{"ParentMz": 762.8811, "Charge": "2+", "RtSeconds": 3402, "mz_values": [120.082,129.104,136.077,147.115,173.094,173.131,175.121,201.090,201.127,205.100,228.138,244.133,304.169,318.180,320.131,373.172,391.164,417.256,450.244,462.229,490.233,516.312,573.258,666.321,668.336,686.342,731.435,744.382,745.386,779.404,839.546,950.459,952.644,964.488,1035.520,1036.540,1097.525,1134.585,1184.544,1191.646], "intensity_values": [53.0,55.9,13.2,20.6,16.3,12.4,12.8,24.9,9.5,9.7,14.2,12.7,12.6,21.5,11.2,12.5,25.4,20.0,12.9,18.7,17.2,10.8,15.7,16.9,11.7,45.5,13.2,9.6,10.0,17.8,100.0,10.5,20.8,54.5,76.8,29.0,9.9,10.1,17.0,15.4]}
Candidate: ADFGVAGQLTDTMAK
ID confidence: near certain, 99%
Mods: none
Chemical formula: C65H105N17O23S
Explained intensity: 44%
Bonds covered: 7 of 14
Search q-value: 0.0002
Measured neutral mass: 1523.748 Da
Specificity: one end was not made by the enzyme
Assignments: 120.082: imm F | 129.104: y1-H2O+ | 147.115: y1+ | 201.127: y2-NH3+ | 228.138: int GVA | 304.169: int FGV | 391.164: b4+ | 450.244: y4+ | 490.233: b5+ | 666.321: y6+ | 779.404: y7+ | 964.488: y9+ | 1035.520: y10+ | 1134.585: y11+

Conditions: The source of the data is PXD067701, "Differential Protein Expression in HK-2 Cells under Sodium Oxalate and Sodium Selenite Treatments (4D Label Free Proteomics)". Sample: Homo sapiens. Sample details: strain: HK-2; material: cells. The proteins were cleaved with trypsin. The instrument was Q Exactive, and the fragmentation method was HCD.